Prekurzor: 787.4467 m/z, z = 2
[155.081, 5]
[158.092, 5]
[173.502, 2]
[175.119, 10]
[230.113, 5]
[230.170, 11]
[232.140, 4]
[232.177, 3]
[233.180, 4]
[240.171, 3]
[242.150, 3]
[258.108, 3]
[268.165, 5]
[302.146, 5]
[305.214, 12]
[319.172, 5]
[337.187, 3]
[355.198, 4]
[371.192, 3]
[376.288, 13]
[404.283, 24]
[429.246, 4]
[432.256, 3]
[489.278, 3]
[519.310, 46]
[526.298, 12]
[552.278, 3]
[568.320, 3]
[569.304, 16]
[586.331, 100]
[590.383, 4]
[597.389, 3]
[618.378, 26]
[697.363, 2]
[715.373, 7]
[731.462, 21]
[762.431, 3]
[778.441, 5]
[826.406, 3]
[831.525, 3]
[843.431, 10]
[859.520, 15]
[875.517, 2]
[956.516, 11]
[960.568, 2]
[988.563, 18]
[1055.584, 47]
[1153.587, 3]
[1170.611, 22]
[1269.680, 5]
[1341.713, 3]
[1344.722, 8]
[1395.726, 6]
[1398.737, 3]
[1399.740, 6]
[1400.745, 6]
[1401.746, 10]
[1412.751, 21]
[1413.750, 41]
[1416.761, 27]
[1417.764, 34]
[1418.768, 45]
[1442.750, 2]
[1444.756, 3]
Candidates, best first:
1. [+304.2071]-VDVIQEPGLSGR (very high)
Modifications: a TMTpro tag on the N-terminus; Precursor error: -0.5 ppm; Intensity explained: 64%; Backbone bonds with an ion: 11 of 11; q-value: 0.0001; From protein: Thioredoxin-related transmembrane protein 4 (Tmx4, G3V912)
What each peak is:
[155.081, 5] internal PG
[158.092, 5] y1-17
[173.502, 2] unknown
[175.119, 10] y1
[230.113, 5] internal QE-28
[230.170, 11] unknown
[232.140, 4] y2
[232.177, 3] unknown
[233.180, 4] unknown
[240.171, 3] unknown
[242.150, 3] internal IQ
[258.108, 3] internal QE
[268.165, 5] internal PGL
[302.146, 5] y3-17
[305.214, 12] cleaved tag
[319.172, 5] y3
[337.187, 3] unknown
[355.198, 4] internal PGLS
[371.192, 3] internal IQE
[376.288, 13] a1
[404.283, 24] b1
[429.246, 4] unknown
[432.256, 3] y4
[489.278, 3] y5
[519.310, 46] b2
[526.298, 12] unknown
[552.278, 3] unknown
[568.320, 3] y6-18
[569.304, 16] y6-17
[586.331, 100] y6
[590.383, 4] a3
[597.389, 3] unknown
[618.378, 26] b3
[697.363, 2] y7-18
[715.373, 7] y7
[731.462, 21] b4
[762.431, 3] unknown
[778.441, 5] p-18^2+
[826.406, 3] y8-17
[831.525, 3] a5
[843.431, 10] y8
[859.520, 15] b5
[875.517, 2] unknown
[956.516, 11] y9
[960.568, 2] a6
[988.563, 18] b6
[1055.584, 47] y10
[1153.587, 3] y11-17
[1170.611, 22] y11
[1269.680, 5] unknown
[1341.713, 3] unknown
[1344.722, 8] unknown
[1395.726, 6] unknown
[1398.737, 3] unknown
[1399.740, 6] unknown
[1400.745, 6] unknown
[1401.746, 10] unknown
[1412.751, 21] unknown
[1413.750, 41] unknown
[1416.761, 27] unknown
[1417.764, 34] unknown
[1418.768, 45] unknown
[1442.750, 2] unknown
[1444.756, 3] unknown

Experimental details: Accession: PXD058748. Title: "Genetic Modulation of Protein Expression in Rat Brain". The sample was obtained from Rattus norvegicus. Sample conditions: material: whole brain. Enzymatic digestion was performed using trypsin. Mass spectrometer Orbitrap Fusion, fragmentation HCD.